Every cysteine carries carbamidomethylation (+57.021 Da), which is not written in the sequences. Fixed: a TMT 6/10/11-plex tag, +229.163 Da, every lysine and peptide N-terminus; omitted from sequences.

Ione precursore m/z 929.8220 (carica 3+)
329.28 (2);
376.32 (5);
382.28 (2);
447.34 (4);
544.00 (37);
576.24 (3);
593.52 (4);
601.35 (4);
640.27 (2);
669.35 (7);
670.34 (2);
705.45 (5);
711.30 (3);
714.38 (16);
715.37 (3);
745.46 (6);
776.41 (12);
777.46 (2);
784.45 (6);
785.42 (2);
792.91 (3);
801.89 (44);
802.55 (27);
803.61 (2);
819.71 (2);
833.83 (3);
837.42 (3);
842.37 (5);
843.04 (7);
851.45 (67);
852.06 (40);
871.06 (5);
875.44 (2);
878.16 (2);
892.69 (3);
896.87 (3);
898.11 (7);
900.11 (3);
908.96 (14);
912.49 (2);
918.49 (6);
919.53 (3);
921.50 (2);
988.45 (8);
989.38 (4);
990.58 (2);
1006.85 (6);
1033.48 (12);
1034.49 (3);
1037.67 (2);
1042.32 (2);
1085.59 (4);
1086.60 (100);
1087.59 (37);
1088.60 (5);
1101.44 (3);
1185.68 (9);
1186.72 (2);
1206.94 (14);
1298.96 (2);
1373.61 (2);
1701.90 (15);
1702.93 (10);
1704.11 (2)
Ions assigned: 376.32 = y_1, 447.34 = y_2, 576.24 = y_3, 776.41 = y_5, 875.44 = y_6, 1086.60 = y_9, 544.00 = y_9++, 1185.68 = y_10, 593.52 = y_10++, 878.16 = y_16++, 1037.67 = y_19++, 329.28 = b_1, 601.35 = b_4, 714.38 = b_5, 918.49 = b_7, 1033.48 = b_8, 745.46 = b_13++, 801.89 = b_14++, 1701.90 = b_15, 851.45 = b_15++, 900.11 = b_16++, 1206.94 = b_23++, 792.91 = b_14-H2O++, 715.37 = b_5 isotope, 777.46 = y_5 isotope, 1034.49 = b_8 isotope, 1087.59 = y_9 isotope, 1702.93 = b_15 isotope
Sequence: VSGQIGM[+15.9949]DPSSGQLVPGGVAEEAK
Estimated probability: 0.99
PTMs: oxidation on M7; Elemental formula: C113[13C]8H201N29[15N]2O41S; Calculated monoisotopic mass: 2786.4526 Da; Precursor error: -3.0 ppm; Cleavages seen: 14 of 23; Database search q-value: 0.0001; Neutral mass: 2786.444 Da; Residues whose order the peaks leave open: S2-Q4, G6-M7, P9-Q13, A20-E21

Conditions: Organism: Rattus norvegicus. Experimental condition: strain: Han Wistar (RjHan:WI); time: 12 weeks on diet; diet: CDAA and CSAA animals mixed in one TMT plex. The digesting enzyme was trypsin. Instrument: Orbitrap Fusion Lumos; fragmentation: CID. Low-resolution MS/MS; allow 0.5 m/z on fragment masses.